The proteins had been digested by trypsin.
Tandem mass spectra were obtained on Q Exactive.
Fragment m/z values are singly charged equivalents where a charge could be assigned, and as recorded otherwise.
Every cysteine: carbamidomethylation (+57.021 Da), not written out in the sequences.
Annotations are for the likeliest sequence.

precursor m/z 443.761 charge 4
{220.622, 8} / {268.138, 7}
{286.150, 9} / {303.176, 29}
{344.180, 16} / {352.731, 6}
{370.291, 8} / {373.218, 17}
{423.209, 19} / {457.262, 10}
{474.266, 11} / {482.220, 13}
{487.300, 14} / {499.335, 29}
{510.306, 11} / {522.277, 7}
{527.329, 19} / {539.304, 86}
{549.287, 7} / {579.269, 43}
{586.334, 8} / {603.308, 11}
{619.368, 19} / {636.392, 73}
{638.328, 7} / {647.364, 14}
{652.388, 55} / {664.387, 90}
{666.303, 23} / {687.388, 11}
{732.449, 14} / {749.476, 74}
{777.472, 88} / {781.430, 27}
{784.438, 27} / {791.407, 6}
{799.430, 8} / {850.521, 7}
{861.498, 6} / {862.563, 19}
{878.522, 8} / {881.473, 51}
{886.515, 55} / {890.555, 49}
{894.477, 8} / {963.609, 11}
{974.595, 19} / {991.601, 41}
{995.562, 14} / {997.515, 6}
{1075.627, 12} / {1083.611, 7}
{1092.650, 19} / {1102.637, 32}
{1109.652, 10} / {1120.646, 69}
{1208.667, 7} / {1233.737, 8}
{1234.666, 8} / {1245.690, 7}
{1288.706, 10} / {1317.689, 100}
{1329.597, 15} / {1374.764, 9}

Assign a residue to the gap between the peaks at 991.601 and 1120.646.
The gap amounts to 129.045; the matching residue is glutamate (E) at residue mass 129.043.

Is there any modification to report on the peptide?
Nope.

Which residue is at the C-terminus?
Residue: arginine (R).

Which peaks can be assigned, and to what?
  220.62 y3^2
  286.15 y2-NH3
  303.18 y2
  344.18 int ITE
  370.29 a3
  423.21 y3-NH3
  457.26 int LITE
  487.30 b8-H2O^2
  499.34 a4
  510.31 b4-NH3
  522.28 y4-NH3
  527.33 b4
  539.30 y4
  636.39 a5
  647.36 b5-NH3
  652.39 y5
  664.39 b5
  749.48 a6
  777.47 b6
  781.43 y6
  862.56 a7
  886.52 parent^2
  890.56 b7
  963.61 a8
  991.60 b8
  995.56 y8
  1092.65 a9
  1102.64 b9-H2O
  1120.65 b9
  1233.74 b10

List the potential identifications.
RKLEHLITELVHQR
Assignment confidence: firm

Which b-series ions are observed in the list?
b4, b5, b6, b7, b8, b9 and b10.

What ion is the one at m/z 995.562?
Assignment for m/z 995.562: y8, i.e. the last 8 residues (ITELVHQR), charge 1+.

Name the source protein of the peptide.
Cytoplasmic dynein 1 heavy chain 1 (DYNC1H1, Q14204), residues 1806 to 1819.